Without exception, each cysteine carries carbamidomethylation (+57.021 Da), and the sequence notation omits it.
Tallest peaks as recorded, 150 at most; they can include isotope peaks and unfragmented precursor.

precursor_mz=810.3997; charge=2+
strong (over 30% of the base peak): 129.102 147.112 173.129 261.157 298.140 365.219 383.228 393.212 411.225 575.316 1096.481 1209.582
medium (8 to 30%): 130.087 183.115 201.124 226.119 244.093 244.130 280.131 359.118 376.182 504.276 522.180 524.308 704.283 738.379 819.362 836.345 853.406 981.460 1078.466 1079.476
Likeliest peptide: [Gln->pyro-Glu]-QVSLLDQDYAKDNK
Confidence: very high, 99%
Molecular formula: C70H110N18O26; Calculated monoisotopic mass: 1618.7839 Da; Intensity explained: 91%; Cleavages seen: 11 of 13; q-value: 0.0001; Protein match: Elongation factor Ts (tsf, A0A4Y3QPW3); Protein positions: 238-251; Measured neutral mass: 1618.785 Da
Explained peaks: 147.112: y1, 261.157: y2, 376.182: y3, 504.276: y4, 575.316: y5, 738.379: y6, 853.406: y7, 981.460: y8, 1096.481: y9, 1209.582: y10, 298.140: b3, 411.225: b4, 524.308: b5, 129.102: y1-H2O, 130.087: y1-NH3, 244.130: y2-NH3, 1078.466: y9-H2O, 280.131: b3-H2O, 393.212: b4-H2O, 183.115: a2, 383.228: a4, 173.129: int SL-CO, 201.124: int SL, 244.093: int DQ, 359.118: int DQD, 522.180: int DQDY, 1079.476: y9-H2O iso1

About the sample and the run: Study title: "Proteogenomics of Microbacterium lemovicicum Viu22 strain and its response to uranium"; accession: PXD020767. This sample is of Microbacterium sp. LEw-1055 origin. Sample details: strain: Viu22. Protease: trypsin. For these measurements the instrument was Q Exactive HF.